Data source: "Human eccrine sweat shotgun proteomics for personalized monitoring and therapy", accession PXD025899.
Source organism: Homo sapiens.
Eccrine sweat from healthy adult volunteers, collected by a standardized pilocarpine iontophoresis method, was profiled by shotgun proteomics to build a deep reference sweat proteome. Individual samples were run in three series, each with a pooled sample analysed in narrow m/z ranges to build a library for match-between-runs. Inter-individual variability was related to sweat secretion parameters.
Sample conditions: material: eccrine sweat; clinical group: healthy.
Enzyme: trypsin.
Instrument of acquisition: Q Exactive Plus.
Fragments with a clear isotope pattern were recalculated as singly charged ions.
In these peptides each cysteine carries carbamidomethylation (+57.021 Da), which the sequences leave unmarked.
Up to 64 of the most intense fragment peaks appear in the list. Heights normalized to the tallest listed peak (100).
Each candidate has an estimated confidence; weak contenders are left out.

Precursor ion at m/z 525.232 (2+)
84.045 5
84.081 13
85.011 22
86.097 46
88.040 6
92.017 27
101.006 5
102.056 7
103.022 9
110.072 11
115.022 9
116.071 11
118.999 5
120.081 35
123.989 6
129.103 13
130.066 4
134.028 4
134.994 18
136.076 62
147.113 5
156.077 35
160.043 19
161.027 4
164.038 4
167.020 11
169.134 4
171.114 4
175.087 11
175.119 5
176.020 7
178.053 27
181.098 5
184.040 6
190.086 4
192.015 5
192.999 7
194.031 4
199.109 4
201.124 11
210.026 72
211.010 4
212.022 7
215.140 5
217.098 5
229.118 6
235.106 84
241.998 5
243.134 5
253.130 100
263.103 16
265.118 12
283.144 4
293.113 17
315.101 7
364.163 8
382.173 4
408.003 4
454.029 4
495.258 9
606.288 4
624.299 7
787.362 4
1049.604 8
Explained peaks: 156.077 y1; 253.130 y2; 382.173 y3; 495.258 y4; 624.299 y5; 787.362 y6; 263.103 b2; 364.163 y3-18; 606.288 y5-18; 88.040 a1; 235.106 a2; 215.140 EL-28 internal; 243.134 EL internal; 265.118 YE-28 internal; 293.113 YE internal; 84.045 immonium E-18; 86.097 immonium L/I; 102.056 immonium E; 110.072 immonium H; 120.081 immonium F; 136.076 immonium Y
Proposed peptides:
1. DFYELEPH, confident
Modified residues: none | Intensity explained: 54% | Bonds covered: 6 of 7 | Order not fixed by the main ion series: D1-F2